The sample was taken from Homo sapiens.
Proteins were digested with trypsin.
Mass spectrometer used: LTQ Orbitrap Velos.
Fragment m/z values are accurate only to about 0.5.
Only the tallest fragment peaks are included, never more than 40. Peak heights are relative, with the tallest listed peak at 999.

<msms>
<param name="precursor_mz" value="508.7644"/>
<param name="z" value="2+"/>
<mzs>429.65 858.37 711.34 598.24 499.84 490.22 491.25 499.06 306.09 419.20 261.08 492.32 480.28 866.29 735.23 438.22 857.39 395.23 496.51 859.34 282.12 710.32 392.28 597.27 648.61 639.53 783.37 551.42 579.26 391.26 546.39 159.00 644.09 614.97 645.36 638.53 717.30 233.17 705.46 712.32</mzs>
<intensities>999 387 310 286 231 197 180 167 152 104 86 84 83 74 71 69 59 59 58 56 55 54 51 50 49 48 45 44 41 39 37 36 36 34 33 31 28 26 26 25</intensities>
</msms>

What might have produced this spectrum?
SAFLC(+57.02)GVMK(+4.03) [confident]

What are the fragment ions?
ion	m/z
b_2	159.00
y_2	282.12
b_3	306.09
a_4	391.26
b_4	419.20
y_7 2+	429.65
y_4	438.22
p-H2O 2+	499.84
b_5	579.26
y_5	598.24
y_6	711.34
y_6 isotope	712.32
b_7-H2O	717.30
b_7	735.23
y_7	858.37
y_7 isotope	859.34
b_8	866.29

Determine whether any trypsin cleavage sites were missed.
The peptide contains none.

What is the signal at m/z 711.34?
m/z 711.34, ion y_6, the last 6 residues (LCGVMK), charge 1+.

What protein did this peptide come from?
Heterogeneous nuclear ribonucleoprotein Q (SYNCRIP, O60506), residues 92 to 100; number of other genes with the same peptide: 1.

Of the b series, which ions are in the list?
b2, b3, b4, b5, b7 and b8.